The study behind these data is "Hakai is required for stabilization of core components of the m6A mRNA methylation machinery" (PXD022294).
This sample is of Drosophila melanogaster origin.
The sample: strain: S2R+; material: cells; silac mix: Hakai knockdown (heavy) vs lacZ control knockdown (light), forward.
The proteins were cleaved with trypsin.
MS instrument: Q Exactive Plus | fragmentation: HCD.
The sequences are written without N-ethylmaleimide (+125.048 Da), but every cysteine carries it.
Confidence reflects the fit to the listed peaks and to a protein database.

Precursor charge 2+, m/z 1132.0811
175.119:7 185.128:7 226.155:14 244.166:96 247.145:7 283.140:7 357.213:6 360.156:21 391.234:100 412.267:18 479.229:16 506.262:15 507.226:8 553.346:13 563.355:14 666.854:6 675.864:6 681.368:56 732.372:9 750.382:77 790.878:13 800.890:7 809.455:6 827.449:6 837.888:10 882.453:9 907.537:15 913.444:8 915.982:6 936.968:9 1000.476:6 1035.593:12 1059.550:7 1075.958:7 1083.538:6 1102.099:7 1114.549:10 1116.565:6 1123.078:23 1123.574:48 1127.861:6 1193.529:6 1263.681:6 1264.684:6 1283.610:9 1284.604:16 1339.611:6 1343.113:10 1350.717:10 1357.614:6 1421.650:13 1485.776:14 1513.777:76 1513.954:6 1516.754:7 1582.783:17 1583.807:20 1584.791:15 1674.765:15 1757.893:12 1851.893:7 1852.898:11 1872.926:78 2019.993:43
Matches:
1. ALARPGDLIQNNSYPFDFPK: 99%
PTMs: none
Monoisotopic mass: 2262.1433 Da
Precursor mass error: +1.9 ppm
Matched intensity: 73%
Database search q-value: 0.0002
Protein: Vacuolar protein sorting-associated protein 26 (Vps26, Q9W552)
Order taken from the database: A1-L2, A3-R4, P5-D7, P15-F16, P19-K20
Interpreted peaks:
175.119 7 none
185.128 7 b2
226.155 14 y2-H2O
244.166 96 y2
247.145 7 none
283.140 7 none
357.213 6 none
360.156 21 int. PFD
391.234 100 y3
412.267 18 b4
479.229 16 none
506.262 15 y4
507.226 8 int. PFDF
553.346 13 none
563.355 14 none
666.854 6 b13-H2O++
675.864 6 b13++
681.368 56 b7
732.372 9 y6-H2O
750.382 77 y6
790.878 13 none
800.890 7 none
809.455 6 none
827.449 6 none
837.888 10 none
882.453 9 none
907.537 15 b9
913.444 8 y7
915.982 6 none
936.968 9 b17++
1000.476 6 y8
1035.593 12 b10
1059.550 7 none
1075.958 7 none
1083.538 6 none
1102.099 7 none
1114.549 10 none
1116.565 6 none
1123.078 23 precursor-H2O++
1123.574 48 precursor-NH3++
1127.861 6 none
1193.529 6 none
1263.681 6 b12
1264.684 6 b12 isotope
1283.610 9 none
1284.604 16 none
1339.611 6 none
1343.113 10 none
1350.717 10 b13
1357.614 6 none
1421.650 13 none
1485.776 14 a14
1513.777 76 b14
1513.954 6 none
1516.754 7 none
1582.783 17 y13
1583.807 20 none
1584.791 15 none
1674.765 15 none
1757.893 12 b16
1851.893 7 y16
1852.898 11 y16 isotope
1872.926 78 b17
2019.993 43 b18